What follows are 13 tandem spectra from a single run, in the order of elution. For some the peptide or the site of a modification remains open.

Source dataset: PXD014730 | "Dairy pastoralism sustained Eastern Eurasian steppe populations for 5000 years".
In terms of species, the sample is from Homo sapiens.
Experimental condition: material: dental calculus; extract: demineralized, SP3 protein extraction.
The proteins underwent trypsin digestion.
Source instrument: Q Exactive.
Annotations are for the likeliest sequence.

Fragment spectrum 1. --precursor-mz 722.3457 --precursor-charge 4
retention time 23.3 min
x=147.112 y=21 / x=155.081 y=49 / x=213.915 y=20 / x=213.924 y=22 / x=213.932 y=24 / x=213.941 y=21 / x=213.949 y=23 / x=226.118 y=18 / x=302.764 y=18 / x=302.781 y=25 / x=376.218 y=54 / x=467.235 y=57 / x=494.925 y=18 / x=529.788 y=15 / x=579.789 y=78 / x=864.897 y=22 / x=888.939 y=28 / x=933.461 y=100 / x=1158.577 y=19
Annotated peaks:
147.11 y1
155.08 b2
226.12 PQ internal
376.22 y4
467.24 y10²⁺
579.79 y13²⁺
864.90 b20²⁺
933.46 y10
1158.58 y13
First choice: GPSGPQGPGGPP[+15.9949]GPKGNSGEPGAP[+15.9949]GSKGDTGAK
How sure: outside chance, 20%
Other contenders: GPSGPQGP[+15.9949]GGPPGPKGNSGEPGAP[+15.9949]GSKGDTGAK (outside chance, 15%)

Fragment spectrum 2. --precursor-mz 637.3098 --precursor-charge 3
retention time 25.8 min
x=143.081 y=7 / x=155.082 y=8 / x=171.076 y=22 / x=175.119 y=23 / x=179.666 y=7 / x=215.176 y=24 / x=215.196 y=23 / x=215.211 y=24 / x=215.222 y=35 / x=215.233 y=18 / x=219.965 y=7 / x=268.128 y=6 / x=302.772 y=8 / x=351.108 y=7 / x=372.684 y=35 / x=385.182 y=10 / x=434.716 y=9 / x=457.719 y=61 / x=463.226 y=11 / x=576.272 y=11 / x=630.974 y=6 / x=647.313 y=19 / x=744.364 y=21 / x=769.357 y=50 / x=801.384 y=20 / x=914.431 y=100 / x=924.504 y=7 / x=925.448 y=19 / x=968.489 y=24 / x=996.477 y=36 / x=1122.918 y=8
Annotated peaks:
143.08 P[+15.9949]G-CO internal
155.08 GP internal
171.08 P[+15.9949]G internal
175.12 y1
268.13 P[+15.9949]GP internal
372.68 y8²⁺
385.18 b9²⁺
434.72 b10²⁺
457.72 y10²⁺
463.23 b11²⁺
576.27 y6
647.31 y7
744.36 y8
769.36 b9
801.38 y9
914.43 y10
925.45 b11
968.49 a12
996.48 b12
First choice: DGARGAP[+15.9949]GAVGAP[+15.9949]GPAGATGDR
How sure: outside chance, 35%

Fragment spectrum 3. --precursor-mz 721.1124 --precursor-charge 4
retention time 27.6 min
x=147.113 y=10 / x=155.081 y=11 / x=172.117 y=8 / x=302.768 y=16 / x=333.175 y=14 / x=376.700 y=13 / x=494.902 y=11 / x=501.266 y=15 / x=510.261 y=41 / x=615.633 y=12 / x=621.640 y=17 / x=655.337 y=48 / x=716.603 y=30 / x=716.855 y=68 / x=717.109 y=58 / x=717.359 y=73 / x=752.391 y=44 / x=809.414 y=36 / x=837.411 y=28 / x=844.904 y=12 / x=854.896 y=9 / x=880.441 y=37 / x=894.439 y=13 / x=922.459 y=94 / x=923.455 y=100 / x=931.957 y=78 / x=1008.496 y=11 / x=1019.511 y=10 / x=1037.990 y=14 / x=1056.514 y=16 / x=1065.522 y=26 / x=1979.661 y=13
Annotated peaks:
147.11 y1
155.08 GP internal
333.18 y3
376.70 y8²⁺
501.27 y5
510.26 y11²⁺
621.64 b20³⁺
655.34 y7
716.60 p-H2O⁴⁺
716.86 p-NH3⁴⁺
717.11 p-NH3⁴⁺ M+1
717.36 p-NH3⁴⁺ M+2
752.39 y8
809.41 y9
837.41 y27³⁺
844.90 b18-H2O²⁺
894.44 b19-H2O²⁺
922.46 y10
923.46 y10 M+1
931.96 b20²⁺
1019.51 y11
1056.51 b23-H2O²⁺
1065.52 b23²⁺
First choice: EGGKGPRGETGPAGRP[+15.9949]GEVGPP[+15.9949]GPPGPAGEK
How sure: outside chance, 35%

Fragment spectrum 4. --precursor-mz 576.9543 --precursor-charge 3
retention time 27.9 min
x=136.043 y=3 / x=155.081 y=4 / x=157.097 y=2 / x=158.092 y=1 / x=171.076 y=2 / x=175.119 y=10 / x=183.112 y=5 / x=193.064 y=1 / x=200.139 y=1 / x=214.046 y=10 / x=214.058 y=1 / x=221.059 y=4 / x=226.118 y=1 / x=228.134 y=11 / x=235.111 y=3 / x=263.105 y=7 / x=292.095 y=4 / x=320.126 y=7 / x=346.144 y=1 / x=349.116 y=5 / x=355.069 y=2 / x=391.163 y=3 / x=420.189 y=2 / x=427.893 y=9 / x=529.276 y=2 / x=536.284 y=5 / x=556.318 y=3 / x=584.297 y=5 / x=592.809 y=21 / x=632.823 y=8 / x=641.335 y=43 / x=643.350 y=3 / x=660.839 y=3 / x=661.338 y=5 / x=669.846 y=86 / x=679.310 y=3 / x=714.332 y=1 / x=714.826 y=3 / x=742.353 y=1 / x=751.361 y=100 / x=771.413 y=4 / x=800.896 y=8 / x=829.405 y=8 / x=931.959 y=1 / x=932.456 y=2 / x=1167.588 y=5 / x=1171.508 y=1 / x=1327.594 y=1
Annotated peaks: no assignments
First choice: not identified

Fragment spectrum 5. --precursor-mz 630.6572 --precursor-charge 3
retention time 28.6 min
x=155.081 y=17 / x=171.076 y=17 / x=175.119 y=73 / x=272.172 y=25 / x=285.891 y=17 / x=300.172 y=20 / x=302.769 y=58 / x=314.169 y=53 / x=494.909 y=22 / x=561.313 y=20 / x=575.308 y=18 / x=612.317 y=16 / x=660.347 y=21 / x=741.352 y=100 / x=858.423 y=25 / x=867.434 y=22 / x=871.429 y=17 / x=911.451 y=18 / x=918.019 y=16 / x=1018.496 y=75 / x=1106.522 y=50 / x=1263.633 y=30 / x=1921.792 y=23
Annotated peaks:
155.08 PG internal
171.08 P[+15.9949]G internal
175.12 y1
314.17 b6²⁺
575.31 b12²⁺
660.35 b14²⁺
741.35 y7
858.42 b18²⁺
867.43 y18²⁺
911.45 y9
1263.63 y13
First choice: RGARGEPGPTGLP[+15.9949]GPP[+15.9949]GER
How sure: outside chance, 35%

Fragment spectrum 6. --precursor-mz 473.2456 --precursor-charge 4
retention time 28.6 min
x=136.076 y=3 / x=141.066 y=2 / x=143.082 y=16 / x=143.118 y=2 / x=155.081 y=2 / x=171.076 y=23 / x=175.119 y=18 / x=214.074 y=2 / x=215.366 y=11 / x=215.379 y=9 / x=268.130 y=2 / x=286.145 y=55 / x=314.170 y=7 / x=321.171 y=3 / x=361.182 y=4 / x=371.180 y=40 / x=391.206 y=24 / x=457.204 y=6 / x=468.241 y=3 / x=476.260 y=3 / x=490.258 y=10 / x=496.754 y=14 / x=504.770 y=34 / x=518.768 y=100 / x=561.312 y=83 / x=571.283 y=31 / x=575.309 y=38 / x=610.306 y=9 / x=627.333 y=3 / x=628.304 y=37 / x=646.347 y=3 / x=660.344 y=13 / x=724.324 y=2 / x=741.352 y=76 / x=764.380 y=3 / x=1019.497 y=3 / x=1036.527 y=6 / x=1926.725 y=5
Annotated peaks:
143.08 P[+15.9949]G-CO internal
155.08 PG internal
171.08 P[+15.9949]G internal
175.12 y1
268.13 P[+15.9949]GP internal
286.15 y5²⁺
314.17 b6²⁺
361.18 y3
371.18 y7²⁺
391.21 b8²⁺
457.20 y4-NH3
490.26 b10²⁺
518.77 b11²⁺
571.28 y5
575.31 b12²⁺
610.31 b6-NH3
627.33 b6
628.30 y6
660.34 b14²⁺
724.32 y7-NH3
741.35 y7
764.38 b8-NH3
1019.50 b11-NH3
1036.53 b11
First choice: RGARGEPGPTGLP[+15.9949]GPP[+15.9949]GER
How sure: favoured, 75%

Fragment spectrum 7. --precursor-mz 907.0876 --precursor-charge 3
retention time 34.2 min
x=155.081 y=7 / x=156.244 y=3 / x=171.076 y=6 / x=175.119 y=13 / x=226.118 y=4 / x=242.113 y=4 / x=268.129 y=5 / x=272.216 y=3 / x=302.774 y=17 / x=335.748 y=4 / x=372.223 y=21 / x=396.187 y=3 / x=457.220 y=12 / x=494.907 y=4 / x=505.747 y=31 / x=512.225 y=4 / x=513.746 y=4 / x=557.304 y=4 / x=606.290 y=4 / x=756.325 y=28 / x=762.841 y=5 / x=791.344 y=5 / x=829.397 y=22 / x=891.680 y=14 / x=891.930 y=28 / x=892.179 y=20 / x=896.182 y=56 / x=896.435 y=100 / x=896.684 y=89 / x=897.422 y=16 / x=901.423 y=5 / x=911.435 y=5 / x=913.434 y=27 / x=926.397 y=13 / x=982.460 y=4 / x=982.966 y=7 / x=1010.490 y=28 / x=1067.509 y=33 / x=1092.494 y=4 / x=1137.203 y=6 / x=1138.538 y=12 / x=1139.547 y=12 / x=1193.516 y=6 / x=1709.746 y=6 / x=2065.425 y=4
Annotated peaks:
226.12 AGP internal
242.11 b3
268.13 P[+15.9949]GP internal
372.22 y4
457.22 y10²⁺
505.75 y11²⁺
512.23 b11²⁺
557.30 y6
756.33 b8
791.34 b17²⁺
897.42 y20²⁺
913.43 y10
926.40 b10
982.46 y22²⁺
982.97 y22²⁺ M+1
1010.49 y11
1067.51 y12
1138.54 y13
1139.55 y13 M+1
1193.52 b13
1709.75 b19
First choice: GAP[+15.9949]GDRGEP[+15.9949]GPP[+15.9949]GP[+15.9949]AGFAGPP[+15.9949]GADGQPGAK
How sure: outside chance, 35%

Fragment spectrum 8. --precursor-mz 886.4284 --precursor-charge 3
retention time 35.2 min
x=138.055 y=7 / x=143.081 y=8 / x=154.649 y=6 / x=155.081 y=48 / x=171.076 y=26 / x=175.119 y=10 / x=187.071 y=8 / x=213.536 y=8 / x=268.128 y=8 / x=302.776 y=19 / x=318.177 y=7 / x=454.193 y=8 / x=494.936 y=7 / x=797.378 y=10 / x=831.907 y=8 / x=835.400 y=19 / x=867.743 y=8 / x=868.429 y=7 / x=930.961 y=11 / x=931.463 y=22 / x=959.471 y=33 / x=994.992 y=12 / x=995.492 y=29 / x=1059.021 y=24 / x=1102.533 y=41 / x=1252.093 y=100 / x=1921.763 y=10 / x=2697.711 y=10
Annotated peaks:
143.08 AA internal
155.08 b2
171.08 P[+15.9949]G internal
187.07 GE internal
268.13 b3
318.18 y3
454.19 b5
797.38 y8
831.91 y18²⁺
959.47 y21²⁺
994.99 y22²⁺
995.49 y22²⁺ M+1
1059.02 y24²⁺
1102.53 y25²⁺
1252.09 y28²⁺
First choice: GPP[+15.9949]GESGAAGPTGPIGSRGPSGPP[+15.9949]GPDGNK
How sure: outside chance, 35%

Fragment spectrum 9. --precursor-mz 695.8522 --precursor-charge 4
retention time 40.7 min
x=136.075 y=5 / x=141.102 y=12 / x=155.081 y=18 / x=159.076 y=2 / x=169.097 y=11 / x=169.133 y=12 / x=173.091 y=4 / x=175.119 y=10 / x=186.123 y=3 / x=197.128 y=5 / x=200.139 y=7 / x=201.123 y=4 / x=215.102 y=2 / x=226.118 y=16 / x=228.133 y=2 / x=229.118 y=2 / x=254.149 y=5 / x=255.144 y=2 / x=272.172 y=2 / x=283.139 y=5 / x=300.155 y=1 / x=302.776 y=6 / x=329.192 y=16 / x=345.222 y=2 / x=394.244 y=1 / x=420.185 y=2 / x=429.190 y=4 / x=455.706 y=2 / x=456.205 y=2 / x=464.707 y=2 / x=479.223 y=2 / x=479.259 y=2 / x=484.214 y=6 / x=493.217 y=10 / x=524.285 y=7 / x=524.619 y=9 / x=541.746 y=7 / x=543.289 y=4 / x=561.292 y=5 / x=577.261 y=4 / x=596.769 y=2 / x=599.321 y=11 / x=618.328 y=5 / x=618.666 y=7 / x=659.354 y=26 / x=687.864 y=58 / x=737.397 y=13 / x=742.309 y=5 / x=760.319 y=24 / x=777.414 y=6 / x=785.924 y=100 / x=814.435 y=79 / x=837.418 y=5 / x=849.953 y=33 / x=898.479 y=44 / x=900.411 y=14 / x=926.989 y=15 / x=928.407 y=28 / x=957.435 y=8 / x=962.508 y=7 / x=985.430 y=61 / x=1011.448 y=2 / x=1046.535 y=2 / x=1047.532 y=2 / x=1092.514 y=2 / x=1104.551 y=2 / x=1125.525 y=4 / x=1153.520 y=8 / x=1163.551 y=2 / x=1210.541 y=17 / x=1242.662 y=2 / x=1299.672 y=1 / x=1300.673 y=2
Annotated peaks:
141.10 PA-CO internal
155.08 GP internal
159.08 TG internal
169.10 PA internal
169.13 PV-CO internal
175.12 y1
197.13 PV internal
226.12 GPA internal
228.13 VGA internal
254.15 GPV internal
255.14 y2-NH3
272.17 y2
283.14 GPAG internal
329.19 y3
420.19 b9-H2O²⁺
429.19 b9²⁺
455.71 b10-H2O²⁺
456.21 b10-H2O²⁺ M+1
464.71 b10²⁺
479.26 PAGPVG internal
484.21 b11-H2O²⁺
493.22 b11²⁺
524.29 y17³⁺
524.62 y17³⁺ M+1
541.75 b12²⁺
543.29 y18³⁺
561.29 y12²⁺
577.26 b13²⁺
596.77 b14-H2O²⁺
599.32 y20³⁺
618.33 y21³⁺
618.67 y21³⁺ M+1
659.35 y14²⁺
687.86 y15²⁺
737.40 y16²⁺
742.31 b8-H2O
760.32 b8
777.41 y17-NH3²⁺
785.92 y17²⁺
814.44 y18²⁺
837.42 y9
849.95 y19²⁺
898.48 y20²⁺
900.41 a10
926.99 y21²⁺
928.41 b10
957.44 a11
962.51 y22²⁺
985.43 b11
1047.53 y11-NH3
1104.55 y12-NH3
1125.53 a13
1153.52 b13
1210.54 b14
1300.67 y14-NH3
First choice: SGDRGETGPAGPAGPVGPVGARGPAGPQ[+0.9840]GPR
How sure: probable, 90%
Precursor mass error: +1.7 ppm
Matched intensity: 94%
Protein match: Collagen alpha-1(I) chain (COL1A1, P02452)
Position in protein: 1063-1093
Taxon: Homo sapiens
Order taken from the database: S1-G8, P18-V19, G20-R22, G23-Q28

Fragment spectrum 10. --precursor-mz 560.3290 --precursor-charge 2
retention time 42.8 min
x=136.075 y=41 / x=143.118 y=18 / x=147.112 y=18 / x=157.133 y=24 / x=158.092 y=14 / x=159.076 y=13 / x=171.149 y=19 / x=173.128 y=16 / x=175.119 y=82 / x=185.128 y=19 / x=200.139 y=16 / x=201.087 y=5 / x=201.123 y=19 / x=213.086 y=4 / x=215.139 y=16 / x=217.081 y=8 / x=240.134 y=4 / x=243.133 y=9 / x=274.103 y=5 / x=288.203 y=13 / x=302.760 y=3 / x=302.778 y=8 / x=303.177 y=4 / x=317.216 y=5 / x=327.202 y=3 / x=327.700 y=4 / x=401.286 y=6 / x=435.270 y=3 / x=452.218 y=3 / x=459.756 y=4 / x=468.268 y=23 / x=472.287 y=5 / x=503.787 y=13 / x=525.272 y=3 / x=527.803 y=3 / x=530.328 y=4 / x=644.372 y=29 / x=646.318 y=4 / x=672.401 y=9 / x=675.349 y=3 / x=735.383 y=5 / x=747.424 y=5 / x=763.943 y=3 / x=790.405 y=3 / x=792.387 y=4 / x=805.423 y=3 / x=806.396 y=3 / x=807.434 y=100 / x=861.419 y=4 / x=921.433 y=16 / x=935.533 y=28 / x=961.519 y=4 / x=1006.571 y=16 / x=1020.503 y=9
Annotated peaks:
136.08 Imm-Y
157.13 a2
158.09 y1-NH3
175.12 y1
185.13 b2
200.14 AK internal
215.14 Q[+0.9840]L-CO internal
243.13 Q[+0.9840]L internal
288.20 y2
401.29 y3
459.76 y7-NH3²⁺
468.27 y7²⁺
503.79 y8²⁺
530.33 y4
644.37 y5
790.41 y6-NH3
807.43 y6
935.53 y7
1006.57 y8
First choice: LAKYNQ[+0.9840]LLR
How sure: secure, 98%
Precursor mass error: -1.2 ppm
Matched intensity: 65%
Protein match: Alpha-enolase (ENO1, P06733)
Position in protein: 404-412
Taxon: Homo sapiens
Order taken from the database: none

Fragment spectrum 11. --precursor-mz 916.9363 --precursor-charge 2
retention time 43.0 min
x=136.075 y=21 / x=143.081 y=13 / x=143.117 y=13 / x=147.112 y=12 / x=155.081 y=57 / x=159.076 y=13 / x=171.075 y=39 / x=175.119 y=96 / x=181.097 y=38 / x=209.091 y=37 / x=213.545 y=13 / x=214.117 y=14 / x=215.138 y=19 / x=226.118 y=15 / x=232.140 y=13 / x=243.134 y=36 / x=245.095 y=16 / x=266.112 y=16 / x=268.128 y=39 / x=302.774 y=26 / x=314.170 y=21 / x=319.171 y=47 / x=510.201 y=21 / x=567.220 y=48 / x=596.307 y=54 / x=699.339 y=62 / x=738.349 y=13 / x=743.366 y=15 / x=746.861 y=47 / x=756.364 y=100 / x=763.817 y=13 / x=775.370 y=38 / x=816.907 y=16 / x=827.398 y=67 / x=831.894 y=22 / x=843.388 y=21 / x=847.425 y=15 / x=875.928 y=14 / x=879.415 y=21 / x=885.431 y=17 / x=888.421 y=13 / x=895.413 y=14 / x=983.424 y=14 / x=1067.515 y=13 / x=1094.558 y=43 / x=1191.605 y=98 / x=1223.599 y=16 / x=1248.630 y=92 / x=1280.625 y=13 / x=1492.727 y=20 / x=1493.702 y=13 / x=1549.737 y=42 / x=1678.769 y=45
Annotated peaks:
143.08 a2
155.08 GP internal
171.08 b2
175.12 y1
226.12 AGP internal
232.14 y2
245.10 PM[+15.9949] internal
266.11 b3-H2O
268.13 P[+15.9949]GP internal
319.17 y3
567.22 b6-H2O
596.31 y13²⁺
699.34 y7
738.35 y8-H2O
746.86 y16²⁺
756.36 y8
775.37 y17²⁺
827.40 y9
831.89 y18²⁺
879.42 y19-H2O²⁺
888.42 y19²⁺
1094.56 y12
1191.61 y13
1248.63 y14
1492.73 y16
1549.74 y17
First choice: GP[+15.9949]P[+15.9949]GPM[+15.9949]GPPGLAGPPGESGR
How sure: uncertain, 40%
Other contenders: GP[+15.9949]P[+15.9949]GP[+15.9949]MGPPGLAGPPGESGR (outside chance, 35%)

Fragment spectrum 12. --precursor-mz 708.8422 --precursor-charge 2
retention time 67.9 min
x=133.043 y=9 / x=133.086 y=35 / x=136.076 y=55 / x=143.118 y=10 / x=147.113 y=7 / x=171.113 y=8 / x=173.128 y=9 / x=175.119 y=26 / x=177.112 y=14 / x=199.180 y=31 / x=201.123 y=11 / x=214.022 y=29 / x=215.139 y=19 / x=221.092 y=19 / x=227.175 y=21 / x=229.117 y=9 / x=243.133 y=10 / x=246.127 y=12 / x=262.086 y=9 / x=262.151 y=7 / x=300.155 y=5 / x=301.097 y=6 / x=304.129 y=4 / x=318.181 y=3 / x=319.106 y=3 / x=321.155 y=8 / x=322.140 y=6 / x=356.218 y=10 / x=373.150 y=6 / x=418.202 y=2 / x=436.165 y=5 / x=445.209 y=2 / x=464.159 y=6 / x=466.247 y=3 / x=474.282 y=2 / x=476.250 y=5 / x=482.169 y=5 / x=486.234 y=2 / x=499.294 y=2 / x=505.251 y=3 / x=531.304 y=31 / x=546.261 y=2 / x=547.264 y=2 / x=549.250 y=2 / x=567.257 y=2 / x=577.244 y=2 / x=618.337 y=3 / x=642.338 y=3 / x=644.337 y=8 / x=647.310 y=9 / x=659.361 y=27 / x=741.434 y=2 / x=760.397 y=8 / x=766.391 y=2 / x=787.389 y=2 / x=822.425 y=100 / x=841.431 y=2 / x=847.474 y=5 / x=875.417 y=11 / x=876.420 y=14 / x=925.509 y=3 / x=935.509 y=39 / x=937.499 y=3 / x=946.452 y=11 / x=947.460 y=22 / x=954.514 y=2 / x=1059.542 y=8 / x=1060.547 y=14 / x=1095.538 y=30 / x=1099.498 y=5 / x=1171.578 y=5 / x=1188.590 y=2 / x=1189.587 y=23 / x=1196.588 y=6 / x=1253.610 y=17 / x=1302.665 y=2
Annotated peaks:
133.04 Imm-C(cam)
136.08 Imm-Y
221.09 b2
262.09 TC[+57.0215] internal
301.10 GTC[+57.0215]-H2O internal
304.13 b3-H2O
318.18 y2
319.11 GTC[+57.0215] internal
322.14 b3
464.16 b4-H2O
474.28 y3
482.17 b4
505.25 YQGR internal
531.30 y4
577.24 b5-H2O
642.34 y5-NH3
659.36 y5
822.43 y6
935.51 y7
1095.54 y8
1099.50 b9
1196.59 y9
1253.61 y10
First choice: YGTC[+57.0215]IYQGRLW
How sure: secure, 99%
Precursor mass error: +3.0 ppm
Matched intensity: 45%
Order taken from the database: L10-W11

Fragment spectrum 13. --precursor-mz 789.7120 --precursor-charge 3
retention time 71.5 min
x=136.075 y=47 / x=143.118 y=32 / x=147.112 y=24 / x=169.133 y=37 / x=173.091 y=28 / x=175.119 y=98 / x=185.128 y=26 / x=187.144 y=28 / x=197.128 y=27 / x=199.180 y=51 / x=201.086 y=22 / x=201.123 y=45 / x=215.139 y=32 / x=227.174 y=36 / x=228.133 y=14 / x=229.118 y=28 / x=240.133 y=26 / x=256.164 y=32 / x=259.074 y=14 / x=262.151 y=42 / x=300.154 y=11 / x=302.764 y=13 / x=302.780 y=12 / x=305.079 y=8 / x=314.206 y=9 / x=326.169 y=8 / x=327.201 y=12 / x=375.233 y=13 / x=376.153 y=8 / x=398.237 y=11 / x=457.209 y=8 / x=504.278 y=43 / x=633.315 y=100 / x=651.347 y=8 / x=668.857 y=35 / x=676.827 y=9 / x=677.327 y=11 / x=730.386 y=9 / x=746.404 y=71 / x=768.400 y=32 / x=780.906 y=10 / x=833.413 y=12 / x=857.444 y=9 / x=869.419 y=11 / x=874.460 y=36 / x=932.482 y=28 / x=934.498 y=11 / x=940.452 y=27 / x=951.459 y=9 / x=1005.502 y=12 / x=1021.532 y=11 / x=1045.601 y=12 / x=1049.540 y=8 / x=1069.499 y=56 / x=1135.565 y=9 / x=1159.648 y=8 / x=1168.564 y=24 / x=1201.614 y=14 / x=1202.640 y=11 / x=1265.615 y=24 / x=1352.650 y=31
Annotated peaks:
175.12 y1
256.16 b3
262.15 y2
327.20 b4
375.23 y3
398.24 b5
504.28 y4
633.32 y5
730.39 b8
746.40 y6
857.44 y7-NH3
874.46 y7
1021.53 y8
1135.57 y9
First choice: AALAAFNAQN[+0.9840]N[+0.9840]GSNFQLEEISR
How sure: uncertain, 45%
Other contenders: AALAAFNAQ[+0.9840]NN[+0.9840]GSNFQLEEISR (outside chance, 30%); AALAAFNAQ[+0.9840]N[+0.9840]NGSNFQLEEISR (outside chance, 5%); AALAAFNAQNN[+0.9840]GSN[+0.9840]FQLEEISR (outside chance, 5%)
Protein match: Alpha-2-HS-glycoprotein (AHSG, P02765)
Position in protein: 166-187
Taxon: Homo sapiens